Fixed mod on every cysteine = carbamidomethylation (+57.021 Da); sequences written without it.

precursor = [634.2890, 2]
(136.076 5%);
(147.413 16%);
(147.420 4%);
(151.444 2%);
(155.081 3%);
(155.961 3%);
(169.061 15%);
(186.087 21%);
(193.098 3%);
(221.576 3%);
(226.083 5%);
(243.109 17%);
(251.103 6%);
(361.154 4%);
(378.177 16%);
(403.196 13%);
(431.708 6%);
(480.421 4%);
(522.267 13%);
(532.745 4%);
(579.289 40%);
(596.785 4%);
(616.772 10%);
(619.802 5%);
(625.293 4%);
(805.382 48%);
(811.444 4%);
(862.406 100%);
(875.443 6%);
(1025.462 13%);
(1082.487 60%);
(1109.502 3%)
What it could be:
* GQGYGPEGPSYR | 99%
Mods: none
Molecular formula: C55H78N16O19
Calculated mass: 1266.5629 Da
Precursor mass error: +0.4 ppm
Explained intensity: 80%
Measured neutral mass: 1266.563 Da
Order not shown by the fragments: G1-Q2, P6-E7, P9-R12
Annotation:
(136.076 5%) immonium Y;
(147.413 16%) ?;
(147.420 4%) ?;
(151.444 2%) ?;
(155.081 3%) int(GP);
(155.961 3%) ?;
(169.061 15%) b2-NH3;
(186.087 21%) b2;
(193.098 3%) ?;
(221.576 3%) ?;
(226.083 5%) b3-NH3;
(243.109 17%) b3;
(251.103 6%) int(SY);
(361.154 4%) ?;
(378.177 16%) ?;
(403.196 13%) y7++;
(431.708 6%) y8++;
(480.421 4%) ?;
(522.267 13%) y4;
(532.745 4%) y10-H2O++;
(579.289 40%) y5;
(596.785 4%) ?;
(616.772 10%) ?;
(619.802 5%) ?;
(625.293 4%) ?;
(805.382 48%) y7;
(811.444 4%) ?;
(862.406 100%) y8;
(875.443 6%) ?;
(1025.462 13%) y9;
(1082.487 60%) y10;
(1109.502 3%) ?

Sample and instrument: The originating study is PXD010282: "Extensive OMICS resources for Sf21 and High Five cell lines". The study covers Spodoptera frugiperda and Trichoplusia ni. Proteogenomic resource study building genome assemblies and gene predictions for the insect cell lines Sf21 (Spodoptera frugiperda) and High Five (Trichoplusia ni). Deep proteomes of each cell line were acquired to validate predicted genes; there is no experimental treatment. Sample conditions: strain: High Five; material: cells; extract: tryptic peptides, high pH reversed-phase prefractionated; method: MaxQuant Andromeda peak list, HCD FTMS. Digested with trypsin. Fragment peaks have been charge-reduced to 1+ wherever their charge could be determined.